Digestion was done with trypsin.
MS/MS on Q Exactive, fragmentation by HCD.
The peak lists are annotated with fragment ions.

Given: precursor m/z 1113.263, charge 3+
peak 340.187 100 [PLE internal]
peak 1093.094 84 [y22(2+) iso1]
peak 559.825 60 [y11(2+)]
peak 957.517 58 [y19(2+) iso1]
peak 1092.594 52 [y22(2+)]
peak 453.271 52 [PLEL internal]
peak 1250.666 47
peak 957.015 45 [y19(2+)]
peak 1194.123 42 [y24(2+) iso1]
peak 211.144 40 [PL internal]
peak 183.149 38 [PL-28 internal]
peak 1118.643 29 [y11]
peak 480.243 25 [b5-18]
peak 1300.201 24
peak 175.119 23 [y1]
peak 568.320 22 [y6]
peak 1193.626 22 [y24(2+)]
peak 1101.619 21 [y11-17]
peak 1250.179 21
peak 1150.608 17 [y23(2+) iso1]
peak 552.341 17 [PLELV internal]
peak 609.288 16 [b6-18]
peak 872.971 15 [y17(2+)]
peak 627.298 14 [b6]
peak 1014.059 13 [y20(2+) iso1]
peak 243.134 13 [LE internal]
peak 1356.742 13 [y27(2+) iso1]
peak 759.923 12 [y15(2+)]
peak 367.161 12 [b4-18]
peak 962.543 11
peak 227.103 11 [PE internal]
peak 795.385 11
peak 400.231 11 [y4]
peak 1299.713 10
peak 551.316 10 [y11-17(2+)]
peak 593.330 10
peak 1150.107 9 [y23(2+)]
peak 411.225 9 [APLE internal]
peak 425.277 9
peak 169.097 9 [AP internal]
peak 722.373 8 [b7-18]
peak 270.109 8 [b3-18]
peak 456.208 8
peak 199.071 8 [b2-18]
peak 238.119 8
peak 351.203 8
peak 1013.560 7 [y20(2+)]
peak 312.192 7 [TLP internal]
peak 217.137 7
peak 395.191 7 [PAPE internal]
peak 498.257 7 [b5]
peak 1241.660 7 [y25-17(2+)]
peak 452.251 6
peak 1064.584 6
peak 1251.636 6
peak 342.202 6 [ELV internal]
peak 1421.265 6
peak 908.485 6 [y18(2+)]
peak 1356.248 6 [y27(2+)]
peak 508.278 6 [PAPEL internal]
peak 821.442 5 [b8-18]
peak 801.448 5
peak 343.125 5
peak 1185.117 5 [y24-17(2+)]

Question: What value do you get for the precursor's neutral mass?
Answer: 3336.767 Da [(m/z − 1.00728) × 3].

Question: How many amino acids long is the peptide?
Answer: 33 amino acid residues.

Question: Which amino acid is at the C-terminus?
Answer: R = arginine.

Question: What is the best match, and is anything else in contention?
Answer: ESAPLELVLSDGTLPAPELSAEPPSLRPAPGAR (secure, 99%)

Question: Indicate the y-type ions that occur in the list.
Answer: y1, y4, y6, y11, y15, y17, y18, y19, y20, y22, y23, y24 and y27.

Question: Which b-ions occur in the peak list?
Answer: b5 and b6.